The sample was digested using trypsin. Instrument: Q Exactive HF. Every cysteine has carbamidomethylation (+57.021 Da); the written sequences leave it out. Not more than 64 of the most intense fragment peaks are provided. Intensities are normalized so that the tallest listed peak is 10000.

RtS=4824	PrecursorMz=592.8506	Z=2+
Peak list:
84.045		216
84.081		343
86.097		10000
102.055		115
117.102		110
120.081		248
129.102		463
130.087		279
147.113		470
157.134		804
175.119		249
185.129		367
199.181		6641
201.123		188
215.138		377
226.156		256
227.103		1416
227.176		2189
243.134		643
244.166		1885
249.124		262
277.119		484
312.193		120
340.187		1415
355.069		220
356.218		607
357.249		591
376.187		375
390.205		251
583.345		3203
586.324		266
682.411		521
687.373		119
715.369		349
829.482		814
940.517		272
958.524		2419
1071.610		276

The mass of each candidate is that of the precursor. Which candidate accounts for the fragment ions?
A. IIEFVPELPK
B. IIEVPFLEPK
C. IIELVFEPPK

A
b and y ions with a match: 10 for A, 7 for B and 7 for C.

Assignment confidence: 99%
Matched peaks: imm. E-H2O = 84.045 | imm. K-NH3 = 84.081 | imm. L/I = 86.097 | imm. E = 102.055 | imm. F = 120.081 | y1-H2O = 129.102 | y1-NH3 = 130.087 | y1 = 147.113 | a2 = 199.181 | internal-IE-CO = 215.138 | y2-H2O = 226.156 | internal-PE = 227.103 | b2 = 227.176 | internal-IE = 243.134 | y2 = 244.166 | internal-EF-CO = 249.124 | internal-EF = 277.119 | internal-PEL = 340.187 | b3 = 356.218 | y3 = 357.249 | internal-EFV = 376.187 | internal-IEF = 390.205 | y5 = 583.345 | y6 = 682.411 | y7 = 829.482 | y8-H2O = 940.517 | y8 = 958.524 | y9 = 1071.610